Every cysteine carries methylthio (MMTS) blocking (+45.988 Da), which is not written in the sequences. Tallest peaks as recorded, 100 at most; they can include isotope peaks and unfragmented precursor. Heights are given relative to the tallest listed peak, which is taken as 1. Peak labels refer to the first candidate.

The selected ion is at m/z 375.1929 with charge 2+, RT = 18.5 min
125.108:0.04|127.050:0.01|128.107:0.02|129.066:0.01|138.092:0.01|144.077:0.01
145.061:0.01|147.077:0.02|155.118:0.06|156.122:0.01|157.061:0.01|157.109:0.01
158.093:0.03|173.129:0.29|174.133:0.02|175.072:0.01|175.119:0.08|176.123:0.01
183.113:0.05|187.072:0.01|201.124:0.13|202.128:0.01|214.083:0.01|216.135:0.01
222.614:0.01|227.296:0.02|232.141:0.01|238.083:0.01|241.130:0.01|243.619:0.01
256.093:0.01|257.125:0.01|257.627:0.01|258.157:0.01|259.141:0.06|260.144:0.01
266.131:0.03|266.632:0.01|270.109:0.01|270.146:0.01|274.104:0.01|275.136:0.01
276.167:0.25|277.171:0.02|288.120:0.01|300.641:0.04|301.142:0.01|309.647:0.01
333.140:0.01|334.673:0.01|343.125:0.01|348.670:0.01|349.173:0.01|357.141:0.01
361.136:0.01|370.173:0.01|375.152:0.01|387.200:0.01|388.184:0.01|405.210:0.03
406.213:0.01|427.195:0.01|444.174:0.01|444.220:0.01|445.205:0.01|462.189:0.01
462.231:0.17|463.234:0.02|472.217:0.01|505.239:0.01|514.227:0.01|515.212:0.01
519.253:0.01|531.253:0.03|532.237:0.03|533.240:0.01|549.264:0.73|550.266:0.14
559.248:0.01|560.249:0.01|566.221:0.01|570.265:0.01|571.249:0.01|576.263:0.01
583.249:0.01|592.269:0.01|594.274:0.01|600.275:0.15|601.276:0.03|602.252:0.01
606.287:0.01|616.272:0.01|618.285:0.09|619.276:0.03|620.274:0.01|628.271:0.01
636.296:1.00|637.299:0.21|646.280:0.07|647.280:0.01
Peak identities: 636.296 [y(6)], 549.264 [y(5)], 173.129 [a(2)], 276.167 [y(2)], 637.299 [y(6) 13C], 462.231 [y(4)], 550.266 [y(5) 13C], 201.124 [b(2)], 618.285 [y(6)-H2O], 175.119 [y(1)], 259.141 [y(2)-NH3], 183.113 [b(2)-H2O], 405.210 [y(3)], 531.253 [y(5)-H2O], 619.276 [y(6)-NH3], 266.131 [y(5)-H2O²⁺], 532.237 [y(5)-NH3], 158.093 [y(1)-NH3], 277.171 [y(2) 13C], 463.234 [y(4) 13C], 147.077 [internal SS-CO], 174.133 [a(2) 13C], 270.146 [b(3)-H2O], 175.072 [internal SS], 145.061 [internal SG], 445.205 [y(4)-NH3], 274.104 [internal SGE], 127.050 [internal SG-H2O], 387.200 [y(3)-H2O], 157.061 [internal SS-H2O], 361.136 [internal SSGE], 202.128 [b(2) 13C], 187.072 [internal GE], 375.152 [internal SGET], 309.647 [y(6)-H2O²⁺], 275.136 [y(5)²⁺], 266.632 [y(5)-H2O²⁺ 13C], 256.093 [internal SGE-H2O], 288.120 [internal GET], 260.144 [y(2)-NH3 13C], 444.220 [y(4)-H2O], 388.184 [y(3)-NH3], 533.240 [y(5)-NH3 13C], 176.123 [y(1) 13C], 270.109 [internal GET-H2O], 620.274 [y(6)-NH3 13C], 258.157 [y(2)-H2O], 406.213 [y(3) 13C], 157.109 [y(1)-H2O], 222.614 [y(4)-H2O²⁺]
Match: LSSGETR (99%)
Elemental formula: C29H52N10O13
Calculated mass: 748.3715 Da
Bond coverage: 6 of 6
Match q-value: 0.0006
Source protein: Acetyl-CoA carboxylase 1 (ACC1, Q38970)
Residues: 1690-1696
Species: Arabidopsis thaliana
Precursor neutral mass: 748.371 Da
Stretches of unproven order: none

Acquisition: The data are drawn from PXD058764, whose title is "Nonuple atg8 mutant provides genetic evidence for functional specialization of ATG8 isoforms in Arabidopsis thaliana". The sample was sourced from Arabidopsis thaliana. Seedlings in ½ MS or nitrogen-free ½ MS overnight, 50 µM biotin 1 h; streptavidin pull-down, on-bead trypsin digestion; nanoLC C18 120 min gradient, Orbitrap Exploris 480 DDA with FAIMS (CV −45/−60/−75 V). Sample conditions: strain: Col-0; material: seedlings, 7-day-old; extract: streptavidin pull-down of biotinylated proteins, on-bead trypsin digest. Peptides were generated by digestion with trypsin. MS instrument: Orbitrap Exploris 480 | fragmentation: HCD.